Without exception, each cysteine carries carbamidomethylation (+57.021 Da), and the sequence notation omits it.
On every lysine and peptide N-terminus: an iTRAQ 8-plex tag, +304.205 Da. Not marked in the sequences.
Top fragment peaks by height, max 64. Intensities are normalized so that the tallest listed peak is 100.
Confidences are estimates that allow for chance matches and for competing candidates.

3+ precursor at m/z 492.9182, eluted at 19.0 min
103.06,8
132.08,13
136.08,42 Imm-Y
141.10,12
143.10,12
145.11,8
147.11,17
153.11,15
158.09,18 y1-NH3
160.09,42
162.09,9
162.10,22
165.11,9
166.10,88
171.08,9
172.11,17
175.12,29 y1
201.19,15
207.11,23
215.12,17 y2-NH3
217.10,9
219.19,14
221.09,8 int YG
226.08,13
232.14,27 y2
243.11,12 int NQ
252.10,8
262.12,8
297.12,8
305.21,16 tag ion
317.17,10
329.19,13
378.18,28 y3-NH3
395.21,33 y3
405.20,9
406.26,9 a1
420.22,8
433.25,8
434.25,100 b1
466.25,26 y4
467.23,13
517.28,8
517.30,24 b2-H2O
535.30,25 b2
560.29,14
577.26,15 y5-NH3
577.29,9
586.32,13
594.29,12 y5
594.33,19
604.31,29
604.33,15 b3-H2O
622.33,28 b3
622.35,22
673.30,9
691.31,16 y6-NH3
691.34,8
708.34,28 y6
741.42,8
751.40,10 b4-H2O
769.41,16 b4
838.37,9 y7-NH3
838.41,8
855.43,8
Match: ETSFNQAYGR
ID confidence: 0.99
Modifications: only the fixed ones; Elemental formula: C57[13C]7H97N18[15N]O21; Precursor mass error: +1.1 ppm; Explained intensity: 48%; Backbone bonds with an ion: 9 of 9; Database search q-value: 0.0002; Protein: Serine/threonine-protein kinase mTOR (MTOR, A0ABI8AKT5); Protein positions: 2108-2117; Measured neutral mass: 1475.733 Da

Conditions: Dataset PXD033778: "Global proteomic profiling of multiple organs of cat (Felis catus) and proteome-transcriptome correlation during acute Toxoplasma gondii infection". The sample is from Felis catus. The sample: time: 7 days post-infection. Protease: trypsin. Instrument | TripleTOF 5600.